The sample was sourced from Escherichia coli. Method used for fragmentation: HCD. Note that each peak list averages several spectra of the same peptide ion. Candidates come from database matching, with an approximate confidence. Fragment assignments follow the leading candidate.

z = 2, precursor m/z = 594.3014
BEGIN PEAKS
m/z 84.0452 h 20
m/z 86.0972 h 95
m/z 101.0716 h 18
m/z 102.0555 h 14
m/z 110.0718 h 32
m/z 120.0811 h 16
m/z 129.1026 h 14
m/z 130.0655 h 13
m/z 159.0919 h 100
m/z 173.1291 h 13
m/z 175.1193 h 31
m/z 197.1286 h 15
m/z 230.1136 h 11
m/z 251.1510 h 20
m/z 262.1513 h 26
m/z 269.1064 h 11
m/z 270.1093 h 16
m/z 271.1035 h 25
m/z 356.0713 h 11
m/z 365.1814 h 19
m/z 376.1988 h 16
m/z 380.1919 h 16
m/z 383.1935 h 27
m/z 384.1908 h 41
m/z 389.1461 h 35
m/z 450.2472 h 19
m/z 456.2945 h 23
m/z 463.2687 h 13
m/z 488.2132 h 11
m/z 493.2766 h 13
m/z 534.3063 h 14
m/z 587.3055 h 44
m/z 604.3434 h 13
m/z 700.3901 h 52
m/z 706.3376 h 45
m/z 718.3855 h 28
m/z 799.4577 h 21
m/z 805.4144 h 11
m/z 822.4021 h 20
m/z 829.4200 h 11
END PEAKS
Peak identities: 159.0919 is Imm-W, 86.0972 is Imm-L/I, 700.3901 is y5, 587.3055 is y4, 389.1461 is b3, 110.0718 is Imm-H, 175.1193 is y1, 799.4577 is y6, 84.0452 is Imm-Q-NH3, 251.1510 is int(IH), 450.2472 is y3, 101.0716 is Imm-Q, 120.0811 is Imm-F, 493.2766 is y7++, 488.2132 is b4
Proposed peptide: SDWVIHFQR
Confidence: 0.99
Lower-ranked matches: none in contention
Modifications: none
Monoisotopic mass: 1186.5883 Da
Explained intensity: 53%
Bond coverage: 6 of 8
Order taken from the database: S1-D2, F7-Q8